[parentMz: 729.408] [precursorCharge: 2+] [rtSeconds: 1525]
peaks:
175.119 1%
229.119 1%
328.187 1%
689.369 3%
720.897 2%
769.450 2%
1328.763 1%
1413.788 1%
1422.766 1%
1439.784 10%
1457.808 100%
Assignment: EVVVVKDRETQR
Estimated probability: 90%
Precursor neutral mass: 1456.801 Da
Residues the ladder does not order: V4-D7, R8-Q11
Fragment ions: y1 at 175.119, b2 at 229.119, b3 at 328.187, y5 at 689.369, parent-NH3++ at 720.897, b7 at 769.450, y11 at 1328.763, parent at 1457.808

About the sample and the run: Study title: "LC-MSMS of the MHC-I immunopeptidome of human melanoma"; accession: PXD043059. The sample material stems from Homo sapiens. Recorded for this sample: extract: MHC class I immunoprecipitated peptides. The peptides were analyzed without enzymatic digestion. For these measurements the instrument was orbitrap.